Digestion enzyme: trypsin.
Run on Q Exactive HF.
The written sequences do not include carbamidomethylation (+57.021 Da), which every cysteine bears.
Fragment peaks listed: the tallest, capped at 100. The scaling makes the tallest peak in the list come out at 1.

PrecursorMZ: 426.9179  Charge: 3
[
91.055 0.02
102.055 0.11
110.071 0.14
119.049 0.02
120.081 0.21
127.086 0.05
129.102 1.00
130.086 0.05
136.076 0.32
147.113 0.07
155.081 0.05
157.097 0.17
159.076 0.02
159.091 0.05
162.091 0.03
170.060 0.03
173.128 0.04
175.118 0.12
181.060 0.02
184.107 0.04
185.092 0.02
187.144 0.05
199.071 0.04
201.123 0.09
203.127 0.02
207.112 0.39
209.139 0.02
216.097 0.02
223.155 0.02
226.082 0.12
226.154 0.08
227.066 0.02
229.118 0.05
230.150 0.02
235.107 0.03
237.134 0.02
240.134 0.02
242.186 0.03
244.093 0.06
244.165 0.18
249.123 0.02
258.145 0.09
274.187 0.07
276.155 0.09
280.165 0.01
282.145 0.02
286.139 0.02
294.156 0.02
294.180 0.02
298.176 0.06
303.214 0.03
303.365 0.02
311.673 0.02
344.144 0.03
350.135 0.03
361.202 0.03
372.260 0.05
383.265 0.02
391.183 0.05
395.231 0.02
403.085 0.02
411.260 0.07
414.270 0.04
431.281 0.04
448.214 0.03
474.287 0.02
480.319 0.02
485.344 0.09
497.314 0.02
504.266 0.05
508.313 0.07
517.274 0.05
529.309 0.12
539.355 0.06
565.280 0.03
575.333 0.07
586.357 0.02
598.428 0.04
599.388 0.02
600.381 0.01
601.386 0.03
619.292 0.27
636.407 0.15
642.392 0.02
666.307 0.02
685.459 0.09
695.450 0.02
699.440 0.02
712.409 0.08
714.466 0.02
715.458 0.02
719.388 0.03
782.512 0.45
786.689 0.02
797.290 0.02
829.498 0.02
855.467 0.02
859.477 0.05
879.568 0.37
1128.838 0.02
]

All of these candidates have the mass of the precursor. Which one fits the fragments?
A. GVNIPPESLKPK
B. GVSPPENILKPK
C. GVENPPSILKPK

GVENPPSILKPK, option C.

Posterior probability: 99%
Assigned peaks:
y(1) 147.113
y(2) 244.165
y(3) 372.260
y(4) 485.344
y(5) 598.428
y(6) 685.459
y(7) 782.512
y(8) 879.568
b(2) 157.097
b(3) 286.139
y(1)-NH3 130.086
y(2)-H2O 226.154
y(8)-H2O^2+ 431.281
a(2) 129.102
a(3) 258.145
int(PSI-H2O) 280.165
int(PPS) 282.145
int(PSI) 298.176
int(PPSI) 395.231
int(PSIL) 411.260
int(PPSIL) 508.313
int(PSILK) 539.355
int(PPSILK) 636.407
imm(E) 102.055
Looks chimeric with: SFDLDEK [z=2] - b(2) 235.107, y(2) 276.155, b(3) 350.135, y(3) 391.183, y(4) 504.266, y(5) 619.292